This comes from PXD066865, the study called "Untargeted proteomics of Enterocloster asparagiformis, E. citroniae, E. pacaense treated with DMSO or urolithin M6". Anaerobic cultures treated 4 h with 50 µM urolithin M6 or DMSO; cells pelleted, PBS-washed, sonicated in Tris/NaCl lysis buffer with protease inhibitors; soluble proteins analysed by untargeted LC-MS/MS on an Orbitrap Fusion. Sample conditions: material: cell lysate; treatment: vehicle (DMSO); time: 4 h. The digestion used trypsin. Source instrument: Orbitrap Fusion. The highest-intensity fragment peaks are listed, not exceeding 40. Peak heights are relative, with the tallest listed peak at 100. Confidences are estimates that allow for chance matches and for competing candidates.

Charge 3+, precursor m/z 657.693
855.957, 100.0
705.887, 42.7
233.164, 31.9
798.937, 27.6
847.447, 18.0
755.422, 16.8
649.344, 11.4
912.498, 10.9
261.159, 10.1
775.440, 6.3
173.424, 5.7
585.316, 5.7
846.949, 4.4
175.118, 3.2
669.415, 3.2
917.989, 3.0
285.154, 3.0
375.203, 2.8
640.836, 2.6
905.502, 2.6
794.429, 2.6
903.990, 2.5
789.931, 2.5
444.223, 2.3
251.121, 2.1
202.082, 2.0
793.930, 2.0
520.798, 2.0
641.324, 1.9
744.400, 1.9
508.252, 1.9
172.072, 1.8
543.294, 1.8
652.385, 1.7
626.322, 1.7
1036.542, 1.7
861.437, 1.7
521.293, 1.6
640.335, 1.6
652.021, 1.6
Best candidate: FLNSVLQEELEPIRQR [0.99]
Elemental formula: C87H143N25O27; Monoisotopic mass: 1970.0585 Da; Bonds covered: 10 of 15; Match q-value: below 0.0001; Organism: [Clostridium] asparagiforme; Neutral mass: 1970.057 Da; Residues whose order the peaks leave open: E9-E11, P12-Q15
Identified fragments: 175.118 y1 | 202.082 internal NS | 233.164 a2 | 261.159 b2 | 375.203 b3 | 444.223 b4-18 | 520.798 y8^2 | 543.294 b5-18 | 585.316 y9^2 | 640.335 y10-18^2 | 640.836 y10-17^2 | 649.344 y10^2 | 652.021 parent-17^3 | 652.385 y5-17 | 669.415 y5 | 705.887 y11^2 | 755.422 y12^2 | 789.931 y13-18^2 | 798.937 y13^2 | 846.949 y14-18^2 | 847.447 y14-17^2 | 855.957 y14^2 | 903.990 y15-17^2 | 912.498 y15^2